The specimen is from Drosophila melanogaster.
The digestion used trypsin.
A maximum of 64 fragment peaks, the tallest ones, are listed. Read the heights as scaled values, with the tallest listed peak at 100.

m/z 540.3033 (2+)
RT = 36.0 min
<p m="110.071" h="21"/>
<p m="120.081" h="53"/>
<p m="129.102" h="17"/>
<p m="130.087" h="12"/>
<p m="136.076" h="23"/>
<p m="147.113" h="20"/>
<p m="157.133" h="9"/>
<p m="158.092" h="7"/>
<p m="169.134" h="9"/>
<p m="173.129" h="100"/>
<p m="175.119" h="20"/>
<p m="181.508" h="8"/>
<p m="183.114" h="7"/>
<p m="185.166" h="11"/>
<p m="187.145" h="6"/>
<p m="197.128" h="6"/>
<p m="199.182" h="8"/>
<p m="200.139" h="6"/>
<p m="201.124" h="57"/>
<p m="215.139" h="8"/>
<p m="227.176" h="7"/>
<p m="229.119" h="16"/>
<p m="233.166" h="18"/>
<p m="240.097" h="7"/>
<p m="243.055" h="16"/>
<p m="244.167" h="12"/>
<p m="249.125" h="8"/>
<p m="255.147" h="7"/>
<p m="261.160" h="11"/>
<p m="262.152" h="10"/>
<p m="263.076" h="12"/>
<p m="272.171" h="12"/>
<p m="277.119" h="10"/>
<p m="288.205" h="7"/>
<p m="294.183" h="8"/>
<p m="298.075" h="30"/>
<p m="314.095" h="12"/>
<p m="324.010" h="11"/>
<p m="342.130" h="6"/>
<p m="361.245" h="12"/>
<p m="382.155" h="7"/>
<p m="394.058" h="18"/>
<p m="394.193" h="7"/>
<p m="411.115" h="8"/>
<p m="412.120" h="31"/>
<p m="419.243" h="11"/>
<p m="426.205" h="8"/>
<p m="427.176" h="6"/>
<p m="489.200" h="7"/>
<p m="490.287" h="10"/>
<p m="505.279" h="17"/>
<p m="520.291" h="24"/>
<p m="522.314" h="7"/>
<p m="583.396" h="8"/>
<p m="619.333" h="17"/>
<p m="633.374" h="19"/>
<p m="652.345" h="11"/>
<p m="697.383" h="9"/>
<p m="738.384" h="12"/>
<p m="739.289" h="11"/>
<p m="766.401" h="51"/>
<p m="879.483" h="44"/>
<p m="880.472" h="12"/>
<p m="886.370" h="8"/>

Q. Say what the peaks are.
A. 173.13 = a2, 201.12 = b2, 120.08 = imm. F, 766.40 = y6, 879.48 = y7, 147.11 = y1, 129.10 = y1-H2O, 619.33 = y5, 361.25 = y3, 130.09 = y1-NH3, 490.29 = y4, 183.11 = b2-H2O

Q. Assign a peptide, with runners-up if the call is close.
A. SLIFEETLK
Estimated confidence: 0.99

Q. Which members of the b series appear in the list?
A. b2.

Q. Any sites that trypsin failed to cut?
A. No missed cleavages.

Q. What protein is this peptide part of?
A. Mitogen-activated protein kinase ERK-A (rl, P40417), residues 358 to 366; number of other genes with the same peptide: 2.